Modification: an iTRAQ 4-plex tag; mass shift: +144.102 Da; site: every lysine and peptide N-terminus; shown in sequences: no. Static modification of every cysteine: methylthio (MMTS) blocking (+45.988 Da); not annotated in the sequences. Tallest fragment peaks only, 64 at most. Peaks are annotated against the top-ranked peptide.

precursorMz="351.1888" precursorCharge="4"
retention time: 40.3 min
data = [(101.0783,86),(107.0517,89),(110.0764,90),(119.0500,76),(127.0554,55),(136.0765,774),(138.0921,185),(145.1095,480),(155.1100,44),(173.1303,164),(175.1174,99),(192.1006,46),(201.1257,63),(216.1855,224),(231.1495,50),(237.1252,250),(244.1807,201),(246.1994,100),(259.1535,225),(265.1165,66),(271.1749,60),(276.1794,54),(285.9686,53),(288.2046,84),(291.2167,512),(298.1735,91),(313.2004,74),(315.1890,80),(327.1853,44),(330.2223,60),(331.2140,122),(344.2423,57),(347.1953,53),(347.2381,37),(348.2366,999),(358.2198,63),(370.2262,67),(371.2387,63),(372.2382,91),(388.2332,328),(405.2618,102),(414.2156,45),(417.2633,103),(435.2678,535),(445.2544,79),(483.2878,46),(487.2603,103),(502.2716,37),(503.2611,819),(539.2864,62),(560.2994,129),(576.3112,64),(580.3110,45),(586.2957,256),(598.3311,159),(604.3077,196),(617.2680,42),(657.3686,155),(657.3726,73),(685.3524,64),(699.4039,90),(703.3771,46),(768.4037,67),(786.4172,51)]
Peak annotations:
y2	348.2366
b4	503.2611
immonium Y	136.0765
y3	435.2678
y1	291.2167
tag ion	145.1095
b3	388.2332
b5-18	586.2957
a1	216.1855
b1	244.1807
b5	604.3077
int(TV-28)	173.1303
y4	598.3311
b2	331.2140
y3-18	417.2633
b2-18	313.2004
b3-18	370.2262
a5	576.3112
int(TV)	201.1257
b7-18	786.4172
b6	703.3771
Peptide: VSGDTVTYSGK
Confidence: almost certain, 99%
Not ruled out: none
Modifications: only the fixed ones
Calculated monoisotopic mass: 1400.7391 Da
Error: -9.3 ppm
Explained intensity: 64%
Backbone bonds with an ion: 10 of 10
Protein match: Rusticyanin (rus, B7JAQ0)
Measured neutral mass: 1400.726 Da
Residues whose order the peaks leave open: none

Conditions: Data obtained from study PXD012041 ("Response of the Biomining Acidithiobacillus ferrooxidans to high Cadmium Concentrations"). Taxonomy: Acidithiobacillus ferrooxidans ATCC 53993. Recorded for this sample: strain: ATCC 53993; material: cells; itraq mix: control (114), adapted to 100 mM CdSO4 (115), 60 min shock in 75 mM CdSO4 (116). Peptides were generated by digestion with trypsin. Note that the instrument was TripleTOF 5600.